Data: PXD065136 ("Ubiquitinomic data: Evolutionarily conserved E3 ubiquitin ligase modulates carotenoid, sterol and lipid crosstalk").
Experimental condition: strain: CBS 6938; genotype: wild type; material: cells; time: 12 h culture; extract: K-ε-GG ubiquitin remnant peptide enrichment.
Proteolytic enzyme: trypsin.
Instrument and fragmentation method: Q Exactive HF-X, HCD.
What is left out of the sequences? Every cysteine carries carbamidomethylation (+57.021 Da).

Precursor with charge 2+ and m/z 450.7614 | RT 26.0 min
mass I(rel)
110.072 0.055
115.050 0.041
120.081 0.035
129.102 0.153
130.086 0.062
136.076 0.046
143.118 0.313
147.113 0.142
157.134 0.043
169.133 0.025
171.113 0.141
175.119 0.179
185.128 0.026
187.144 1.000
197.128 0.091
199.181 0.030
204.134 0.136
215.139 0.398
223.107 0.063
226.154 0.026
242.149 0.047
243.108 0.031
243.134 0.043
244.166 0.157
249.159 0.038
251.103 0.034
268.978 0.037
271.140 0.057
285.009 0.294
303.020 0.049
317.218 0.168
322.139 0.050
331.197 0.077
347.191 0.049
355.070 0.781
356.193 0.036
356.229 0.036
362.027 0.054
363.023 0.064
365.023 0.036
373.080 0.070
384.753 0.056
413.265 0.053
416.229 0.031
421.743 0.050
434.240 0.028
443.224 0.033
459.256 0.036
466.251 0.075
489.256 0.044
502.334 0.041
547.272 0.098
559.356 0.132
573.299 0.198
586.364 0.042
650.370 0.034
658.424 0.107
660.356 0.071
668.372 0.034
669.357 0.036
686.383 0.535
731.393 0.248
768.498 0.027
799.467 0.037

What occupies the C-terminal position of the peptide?
Lysine [K].

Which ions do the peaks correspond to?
{"147.113": "y1 +K", "244.166": "y2 +P", "331.197": "y3 +S", "459.256": "y4 +Q", "573.299": "y5 +N", "686.383": "y6 +L", "799.467": "y7 +L", "215.139": "b2 +TL", "129.102": "y1-H2O", "130.086": "y1-NH3", "226.154": "y2-H2O", "668.372": "y6-H2O", "669.357": "y6-NH3", "197.128": "b2-H2O", "187.144": "a2", "356.193": "LNQ internal", "443.224": "LNQS internal"}

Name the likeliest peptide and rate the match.
TLLNQSPK [0.99]

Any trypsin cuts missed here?
No site was missed.